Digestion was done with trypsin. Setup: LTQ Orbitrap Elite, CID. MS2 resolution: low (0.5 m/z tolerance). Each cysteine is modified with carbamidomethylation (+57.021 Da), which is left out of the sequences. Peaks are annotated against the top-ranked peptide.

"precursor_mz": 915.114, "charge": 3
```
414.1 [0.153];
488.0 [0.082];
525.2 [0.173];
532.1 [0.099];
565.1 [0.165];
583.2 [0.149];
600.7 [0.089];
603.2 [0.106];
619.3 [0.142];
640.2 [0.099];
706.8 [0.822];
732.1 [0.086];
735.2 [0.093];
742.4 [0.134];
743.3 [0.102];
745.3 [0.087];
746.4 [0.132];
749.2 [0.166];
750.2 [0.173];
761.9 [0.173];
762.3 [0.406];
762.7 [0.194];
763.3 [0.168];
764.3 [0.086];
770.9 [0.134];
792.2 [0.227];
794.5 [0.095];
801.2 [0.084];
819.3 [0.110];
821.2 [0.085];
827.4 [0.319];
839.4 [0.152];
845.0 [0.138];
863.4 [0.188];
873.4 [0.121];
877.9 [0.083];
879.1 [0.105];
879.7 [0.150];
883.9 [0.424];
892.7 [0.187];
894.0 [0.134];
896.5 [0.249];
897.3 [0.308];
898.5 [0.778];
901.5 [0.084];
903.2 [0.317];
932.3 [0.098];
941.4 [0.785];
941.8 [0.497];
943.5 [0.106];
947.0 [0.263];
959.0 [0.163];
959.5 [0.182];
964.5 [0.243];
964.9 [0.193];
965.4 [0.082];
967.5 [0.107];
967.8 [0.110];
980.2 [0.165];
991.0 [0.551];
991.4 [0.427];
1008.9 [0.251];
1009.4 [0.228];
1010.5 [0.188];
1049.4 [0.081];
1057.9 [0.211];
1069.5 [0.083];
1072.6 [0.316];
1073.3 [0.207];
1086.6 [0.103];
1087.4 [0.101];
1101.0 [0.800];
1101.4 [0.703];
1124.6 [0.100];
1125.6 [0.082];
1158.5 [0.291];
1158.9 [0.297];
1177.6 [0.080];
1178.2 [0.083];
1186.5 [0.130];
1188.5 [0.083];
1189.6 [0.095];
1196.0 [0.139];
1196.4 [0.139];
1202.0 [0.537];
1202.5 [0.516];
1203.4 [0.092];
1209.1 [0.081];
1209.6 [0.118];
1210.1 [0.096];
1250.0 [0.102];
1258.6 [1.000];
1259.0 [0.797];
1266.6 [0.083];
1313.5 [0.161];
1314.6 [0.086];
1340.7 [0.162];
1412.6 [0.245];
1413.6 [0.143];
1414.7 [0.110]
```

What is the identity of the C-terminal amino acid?
Arginine, i.e. R.

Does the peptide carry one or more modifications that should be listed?
The answer is no.

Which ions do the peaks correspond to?
mz,ion
565.1,y4
735.2,y6 +GI
792.2,y7 +G
863.4,y8 +A
1412.6,y13
706.8,y13++
770.9,y14++ +Q
827.4,y15++ +I
883.9,y16++ +I
941.8,y17++ +D
991.0,y18++ +V
1072.6,y19++ +Y
1101.0,y20++ +G
1158.5,y21++ +D
1202.0,y22++ +S
1258.6,y23++ +L
746.4,b7-NH3
959.5,b9-H2O
1413.6,y13 isotope

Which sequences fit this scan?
{"QVLSDGYVDIIQPDLSHAGGITECR": "99%"}

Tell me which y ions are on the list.
y4, y6, y7, y8, y13, y14, y15, y16, y17, y18, y19, y20, y21, y22 and y23.

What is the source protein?
D-galactonate dehydratase (A4A59_28250, A0A154IE16, Rhizobium leguminosarum), residues 245 to 269; the same sequence is also encoded elsewhere (other genes: 10).

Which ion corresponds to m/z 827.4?
The annotation at m/z 827.4 is y15++, which stands for the last 15 residues (IQPDLSHAGGITECR), charge 2+.

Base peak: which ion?
The peak at m/z 1258.6 comes from y23++, that is, the last 23 residues (LSDGYVDIIQPDLSHAGGITECR), charge 2+.